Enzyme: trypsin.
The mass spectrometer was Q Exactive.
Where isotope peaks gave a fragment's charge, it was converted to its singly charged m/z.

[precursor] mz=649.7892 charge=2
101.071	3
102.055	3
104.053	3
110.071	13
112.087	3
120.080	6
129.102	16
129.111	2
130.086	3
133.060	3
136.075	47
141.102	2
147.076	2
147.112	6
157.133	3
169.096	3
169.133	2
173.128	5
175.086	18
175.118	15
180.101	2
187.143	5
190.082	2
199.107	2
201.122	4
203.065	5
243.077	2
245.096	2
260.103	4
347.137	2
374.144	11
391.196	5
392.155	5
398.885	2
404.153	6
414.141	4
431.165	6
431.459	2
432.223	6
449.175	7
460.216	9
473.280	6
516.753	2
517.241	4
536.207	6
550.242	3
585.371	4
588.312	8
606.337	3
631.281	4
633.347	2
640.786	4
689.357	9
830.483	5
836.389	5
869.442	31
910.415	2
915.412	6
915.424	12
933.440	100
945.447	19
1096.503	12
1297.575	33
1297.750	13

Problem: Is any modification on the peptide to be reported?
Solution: Yes, the peptide carries oxidation on M5.

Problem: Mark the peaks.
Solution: 175.118 [y1 +R]; 473.280 [y4 +GQL]; 588.312 [y5 +D]; 689.357 [y6 +T]; 836.389 [y7 +M[+15.9949]]; 933.440 [y8 +P]; 1096.503 [y9 +Y]; 203.065 [b2 +SD]; 869.442 [y8-CH4SO]; 915.424 [y8-H2O]; 245.096 [int. PM[+15.9949]]; 101.071 [imm. Q]; 104.053 [imm. M]; 112.087 [imm. R-NH3]; 129.111 [imm. R]; 136.075 [imm. Y]

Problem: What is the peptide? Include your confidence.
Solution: SDYPM[+15.9949]TDGQLR, near certain

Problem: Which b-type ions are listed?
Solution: b2.